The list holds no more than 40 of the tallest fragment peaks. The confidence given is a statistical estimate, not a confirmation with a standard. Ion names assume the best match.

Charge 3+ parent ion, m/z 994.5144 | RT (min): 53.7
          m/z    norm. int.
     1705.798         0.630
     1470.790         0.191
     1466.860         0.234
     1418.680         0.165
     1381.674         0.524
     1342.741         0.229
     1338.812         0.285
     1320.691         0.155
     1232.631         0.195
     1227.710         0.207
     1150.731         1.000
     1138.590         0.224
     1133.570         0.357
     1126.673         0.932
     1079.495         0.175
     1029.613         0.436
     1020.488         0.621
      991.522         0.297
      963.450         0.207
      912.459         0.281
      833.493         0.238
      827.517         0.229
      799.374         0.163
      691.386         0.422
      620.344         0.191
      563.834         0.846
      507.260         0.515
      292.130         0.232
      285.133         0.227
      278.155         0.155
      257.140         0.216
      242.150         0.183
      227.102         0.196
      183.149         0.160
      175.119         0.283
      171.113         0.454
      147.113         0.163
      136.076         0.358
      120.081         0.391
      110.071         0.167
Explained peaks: y1 +R 175.119, y7 833.493, y9 +PV 1029.613, y10 +P 1126.673, y10++ 563.834, y11 +T 1227.710, y12 +D 1342.741, y14 +GA 1470.790, imm F 120.081, imm Y 136.076
Putative peptide: EKETQVFYSITGQGADTPPVGVFIIER 0.90
Modifications: none | Calculated monoisotopic mass: 2980.5182 Da | Error: +1.1 ppm | Intensity explained: 31% | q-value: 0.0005 | Source protein: Cadherin-1 (CDH1, A6QLC4) | Location: 183-209
Likely also present: VAAPEGYDC(+57.02)YFDNVGGEFSNVAITQMK/3 at m/z 994.78, with y1 147.113, b2 171.113, b3 242.150, y2 278.155, y4 507.260, y5 620.344, y6 691.386, y9 991.522, y10 1138.590, y13 1381.674

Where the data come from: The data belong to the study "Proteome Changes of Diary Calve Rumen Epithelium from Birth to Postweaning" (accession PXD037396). Taxonomy: Bos taurus. Conditions of this sample: strain: Holstein; material: rumen epithelium. The peptides come from proteins digested with trypsin. Fragmentation was carried out by HCD, with Q Exactive HF as the instrument.